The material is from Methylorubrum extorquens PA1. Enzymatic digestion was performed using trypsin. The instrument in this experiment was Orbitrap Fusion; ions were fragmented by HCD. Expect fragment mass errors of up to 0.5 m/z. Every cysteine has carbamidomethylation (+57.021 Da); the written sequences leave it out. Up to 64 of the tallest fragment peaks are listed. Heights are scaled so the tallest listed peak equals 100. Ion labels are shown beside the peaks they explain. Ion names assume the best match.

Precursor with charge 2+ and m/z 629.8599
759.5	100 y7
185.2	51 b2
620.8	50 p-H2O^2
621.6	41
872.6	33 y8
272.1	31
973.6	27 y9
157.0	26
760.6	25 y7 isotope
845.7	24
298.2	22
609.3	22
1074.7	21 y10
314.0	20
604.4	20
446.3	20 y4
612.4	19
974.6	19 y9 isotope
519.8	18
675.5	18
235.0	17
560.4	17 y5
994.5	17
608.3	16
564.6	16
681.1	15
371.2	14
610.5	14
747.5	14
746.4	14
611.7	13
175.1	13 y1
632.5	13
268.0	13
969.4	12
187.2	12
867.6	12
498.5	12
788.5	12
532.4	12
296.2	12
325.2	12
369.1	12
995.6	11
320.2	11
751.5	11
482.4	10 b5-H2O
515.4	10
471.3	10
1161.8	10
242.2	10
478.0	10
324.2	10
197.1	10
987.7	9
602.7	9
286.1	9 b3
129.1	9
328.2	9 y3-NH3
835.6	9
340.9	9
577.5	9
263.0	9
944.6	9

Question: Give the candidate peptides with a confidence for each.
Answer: LATTLQANTGLR (99%)

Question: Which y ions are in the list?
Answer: y1, y4, y5, y7, y8, y9 and y10.